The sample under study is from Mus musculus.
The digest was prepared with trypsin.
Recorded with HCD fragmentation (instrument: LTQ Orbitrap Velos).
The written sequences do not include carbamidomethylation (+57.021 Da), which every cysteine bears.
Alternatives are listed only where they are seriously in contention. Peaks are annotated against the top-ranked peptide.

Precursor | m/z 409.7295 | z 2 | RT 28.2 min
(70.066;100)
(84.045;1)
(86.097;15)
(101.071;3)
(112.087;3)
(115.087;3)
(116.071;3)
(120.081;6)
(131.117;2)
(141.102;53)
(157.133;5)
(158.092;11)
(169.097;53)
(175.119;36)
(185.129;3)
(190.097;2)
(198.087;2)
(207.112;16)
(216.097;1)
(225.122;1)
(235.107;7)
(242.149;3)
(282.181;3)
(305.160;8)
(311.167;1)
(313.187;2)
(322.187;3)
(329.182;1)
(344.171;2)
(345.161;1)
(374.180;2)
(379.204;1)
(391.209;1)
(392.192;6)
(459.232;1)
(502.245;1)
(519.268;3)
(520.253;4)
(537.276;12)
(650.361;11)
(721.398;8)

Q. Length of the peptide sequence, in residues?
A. Peptide length = 7 residues.

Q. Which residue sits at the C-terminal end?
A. Arginine, symbol R.

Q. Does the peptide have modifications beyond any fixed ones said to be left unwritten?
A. None to report.

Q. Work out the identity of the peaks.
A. 175.119 is y1; 322.187 is y2; 537.276 is y4; 650.361 is y5; 721.398 is y6; 169.097 is b2; 282.181 is b3; 158.092 is y1-NH3; 305.160 is y2-NH3; 391.209 is y3-H2O; 392.192 is y3-NH3; 519.268 is y4-H2O; 520.253 is y4-NH3; 141.102 is a2; 157.133 is internal AI-CO; 185.129 is internal AI; 198.087 is internal QS-H2O; 207.112 is internal SF-CO; 216.097 is internal QS; 235.107 is internal SF; 242.149 is internal IQ; 313.187 is internal AIQ; 329.182 is internal IQS; 70.066 is immonium P; 84.045 is immonium Q-NH3; 86.097 is immonium L/I; 101.071 is immonium Q; 112.087 is immonium R-NH3; 120.081 is immonium F

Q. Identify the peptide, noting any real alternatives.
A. PAIQSFR - 98%